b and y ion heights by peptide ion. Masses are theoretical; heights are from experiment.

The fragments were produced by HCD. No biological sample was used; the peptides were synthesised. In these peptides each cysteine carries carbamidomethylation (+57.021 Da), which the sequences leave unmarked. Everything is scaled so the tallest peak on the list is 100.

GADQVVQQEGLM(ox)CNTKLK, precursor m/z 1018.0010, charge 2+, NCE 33
244.093   100.0 (b3)
471.220   55.0 (b5)
1564.782   46.0 (y13)
372.151   43.0 (b4)
1080.554   43.0 (y9)
1209.597   37.0 (y10)
1465.714   37.0 (y12)
763.413   32.0 (y6)
570.288   27.0 (b6)
1337.655   22.0 (y11)
910.448   20.0 (y7)
260.197   17.0 (y2)
603.382   12.0 (y5)
826.405   11.0 (b8)
129.066   10.0 (b2)
147.113   10.0 (y1)
388.292   10.0 (y3)
489.340   9.0 (y4)
698.347   9.0 (b7)
733.361   8.0 (y12(2+))

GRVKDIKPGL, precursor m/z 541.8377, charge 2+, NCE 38
286.176   100.0 (y3)
797.499   89.0 (b7)
556.320   74.0 (b5)
669.404   14.0 (b6)
447.780   10.0 (b8(2+))
399.253   8.0 (b7(2+))
414.271   7.0 (y4)
441.293   7.0 (b4)
214.130   5.0 (b2)
189.123   4.0 (y2)
476.290   4.0 (b9(2+))
132.102   2.0 (y1)
313.198   2.0 (b3)
527.355   2.0 (y5)
278.664   1.0 (b5(2+))

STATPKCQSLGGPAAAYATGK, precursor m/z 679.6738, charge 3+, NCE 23
963.489   100.0 (y11)
425.227   81.0 (y9(2+))
849.446   50.0 (y9)
838.925   37.0 (y17(2+))
453.738   28.0 (y10(2+))
361.172   26.0 (b4)
906.468   24.0 (y10)
481.224   23.0 (b9(2+))
961.441   22.0 (b9)
610.320   21.0 (y6)
1188.568   21.0 (b12)
681.357   20.0 (y7)
924.967   20.0 (y19(2+))
594.788   17.0 (b12(2+))
566.277   14.0 (b11(2+))
482.248   13.0 (y11(2+))
539.282   13.0 (y5)
714.351   13.0 (b15(2+))
189.087   12.0 (b2)
889.449   12.0 (y18(2+))
1074.525   12.0 (b10)
538.790   10.0 (y12(2+))
1131.546   10.0 (b11)
537.766   9.0 (b10(2+))
752.394   8.0 (y8)
1076.573   8.0 (y12)
874.409   7.0 (b8)
260.124   5.0 (b3)
376.219   5.0 (y4)
643.314   5.0 (b13(2+))
204.134   4.0 (y2)
305.182   4.0 (y3)
437.708   4.0 (b8(2+))
749.870   4.0 (b16(2+))
582.306   2.0 (y13(2+))
746.350   1.0 (b7)
831.401   1.0 (b17(2+))
1163.605   1.0 (y13)

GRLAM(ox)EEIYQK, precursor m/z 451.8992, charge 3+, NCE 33
398.251   100.0 (b4)
438.235   61.0 (y3)
545.286   41.0 (b5)
551.319   41.0 (y4)
674.329   32.0 (b6)
147.113   28.0 (y1)
275.171   24.0 (y2)
803.372   20.0 (b7)
327.214   17.0 (b3)
680.361   13.0 (y5)
214.130   12.0 (b2)
273.147   11.0 (b5(2+))
809.404   9.0 (y6)
405.206   7.0 (y6(2+))
337.668   4.0 (b6(2+))
916.456   4.0 (b8)
199.629   3.0 (b4(2+))
276.163   2.0 (y4(2+))
402.189   2.0 (b7(2+))

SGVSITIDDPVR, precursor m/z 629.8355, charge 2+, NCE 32
815.426   100.0 (y7)
371.240   71.0 (y3)
1015.542   45.0 (y9)
714.378   27.0 (y6)
601.294   24.0 (y5)
244.129   23.0 (b3)
928.510   22.0 (y8)
486.267   20.0 (y4)
331.161   17.0 (b4)
175.119   7.0 (y1)
145.061   6.0 (b2)
408.217   3.0 (y7(2+))
444.245   3.0 (b5)
545.293   2.0 (b6)

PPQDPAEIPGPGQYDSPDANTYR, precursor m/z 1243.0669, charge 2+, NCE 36
438.198   100.0 (b4)
624.310   48.0 (y5)
923.422   43.0 (y8)
735.331   34.0 (b7)
1637.719   19.0 (y15)
323.171   14.0 (b3)
848.415   10.0 (b8)
175.119   8.0 (y1)
836.390   8.0 (y7)
606.288   7.0 (b6)
819.363   5.0 (y15(2+))
195.113   4.0 (b2)
1038.449   4.0 (y9)
535.251   3.0 (b5)
553.273   3.0 (y4)
739.337   3.0 (y6)
1201.512   3.0 (y10)
1540.666   3.0 (y14)
338.182   2.0 (y2)
1483.645   2.0 (y13)

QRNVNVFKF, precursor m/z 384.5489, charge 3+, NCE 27
166.086   100.0 (y1)
399.210   97.0 (b3)
294.181   74.0 (y2)
441.250   60.0 (y3)
498.278   58.0 (b4)
612.321   58.0 (b5)
540.318   29.0 (y4)
654.361   22.0 (y5)
493.780   11.0 (b8(2+))
285.167   9.0 (b2)
306.664   7.0 (b5(2+))
200.109   6.0 (b3(2+))
270.663   6.0 (y4(2+))
711.390   5.0 (b6)
249.643   4.0 (b4(2+))
512.290   4.0 (y8(2+))